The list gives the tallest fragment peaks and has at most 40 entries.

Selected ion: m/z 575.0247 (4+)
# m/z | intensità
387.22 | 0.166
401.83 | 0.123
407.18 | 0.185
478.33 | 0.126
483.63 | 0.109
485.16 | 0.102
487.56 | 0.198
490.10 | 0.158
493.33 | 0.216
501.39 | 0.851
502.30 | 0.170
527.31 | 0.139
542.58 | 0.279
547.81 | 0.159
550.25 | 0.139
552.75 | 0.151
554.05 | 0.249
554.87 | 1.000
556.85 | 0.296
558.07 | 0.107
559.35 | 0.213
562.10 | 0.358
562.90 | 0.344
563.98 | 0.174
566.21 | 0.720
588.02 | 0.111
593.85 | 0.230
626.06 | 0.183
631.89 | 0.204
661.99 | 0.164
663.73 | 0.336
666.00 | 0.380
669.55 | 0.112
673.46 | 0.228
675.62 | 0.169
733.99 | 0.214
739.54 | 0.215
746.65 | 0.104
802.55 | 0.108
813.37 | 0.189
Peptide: YKYNEDNKM(ox)QFM(ox)TANLVR, probability 99%
Modified residues: oxidation on M9 and oxidation on M12; Elemental formula: C99H153N27O32S2; Monoisotopic mass: 2296.0616 Da; Precursor error: +3.5 ppm; Explained intensity: 25%; Cleavages seen: 6 of 17; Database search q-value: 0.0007
Ion assignments:
y3 387.22
b6 2+ 407.18
y4 501.39
y4 13C 502.30
b10 2+ 666.00
y6 673.46
b11 2+ 739.54
b6 813.37

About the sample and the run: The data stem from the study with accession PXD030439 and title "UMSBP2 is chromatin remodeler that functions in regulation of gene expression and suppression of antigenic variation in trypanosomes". Organism: Trypanosoma brucei. The study examines whether the Trypanosoma brucei zinc-finger protein UMSBP2 acts as a chromatin remodeler. Proteins binding UMSBP2 were captured from cell lysate on an affinity column carrying UMSBP2, eluted with high salt, separated by SDS-PAGE, and gel bands were identified by LC-MS/MS. Proteins were subjected to digestion with trypsin. Data were collected with CID fragmentation on LTQ Orbitrap. Fragment tolerance: 0.5 m/z.